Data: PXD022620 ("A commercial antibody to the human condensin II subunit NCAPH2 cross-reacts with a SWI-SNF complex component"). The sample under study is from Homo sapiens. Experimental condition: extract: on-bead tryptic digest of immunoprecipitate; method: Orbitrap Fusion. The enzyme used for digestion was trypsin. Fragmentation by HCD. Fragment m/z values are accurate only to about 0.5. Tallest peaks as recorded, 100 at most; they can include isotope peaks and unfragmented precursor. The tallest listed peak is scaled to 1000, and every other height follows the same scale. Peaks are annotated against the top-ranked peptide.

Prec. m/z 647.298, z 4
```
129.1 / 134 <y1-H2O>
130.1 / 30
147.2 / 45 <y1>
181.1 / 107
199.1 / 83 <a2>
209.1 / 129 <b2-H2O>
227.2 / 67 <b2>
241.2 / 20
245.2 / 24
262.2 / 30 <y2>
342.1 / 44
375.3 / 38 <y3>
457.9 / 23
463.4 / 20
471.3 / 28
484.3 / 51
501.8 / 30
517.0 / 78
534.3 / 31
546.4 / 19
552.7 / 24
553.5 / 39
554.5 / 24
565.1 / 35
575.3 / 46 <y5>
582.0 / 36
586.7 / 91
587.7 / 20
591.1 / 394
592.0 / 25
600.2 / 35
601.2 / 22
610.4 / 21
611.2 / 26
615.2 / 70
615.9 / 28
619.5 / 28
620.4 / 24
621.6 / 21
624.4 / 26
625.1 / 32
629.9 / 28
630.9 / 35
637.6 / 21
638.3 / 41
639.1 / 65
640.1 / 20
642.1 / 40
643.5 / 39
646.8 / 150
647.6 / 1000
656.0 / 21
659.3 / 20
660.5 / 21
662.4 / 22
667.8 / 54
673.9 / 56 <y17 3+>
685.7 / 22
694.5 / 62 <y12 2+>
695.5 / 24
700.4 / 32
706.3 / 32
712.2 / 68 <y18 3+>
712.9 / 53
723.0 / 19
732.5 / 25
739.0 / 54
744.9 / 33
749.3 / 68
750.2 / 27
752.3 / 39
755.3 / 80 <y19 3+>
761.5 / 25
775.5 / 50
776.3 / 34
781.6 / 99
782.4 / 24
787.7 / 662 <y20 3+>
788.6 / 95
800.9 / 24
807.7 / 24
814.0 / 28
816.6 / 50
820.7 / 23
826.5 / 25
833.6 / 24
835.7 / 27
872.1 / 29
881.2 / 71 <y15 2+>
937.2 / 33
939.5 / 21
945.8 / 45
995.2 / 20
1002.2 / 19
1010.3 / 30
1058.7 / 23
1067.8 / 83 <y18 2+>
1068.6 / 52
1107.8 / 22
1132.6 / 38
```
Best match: EPPEDEEEEDGREKENVTVLDK (confident)
PTMs: none
Monoisotopic mass: 2585.1617 Da
Cleavages seen: 10 of 21
Protein match: Condensin-2 complex subunit G2 (NCAPG2, Q86XI2)
Residues: 588-609
Precursor neutral mass: 2585.163 Da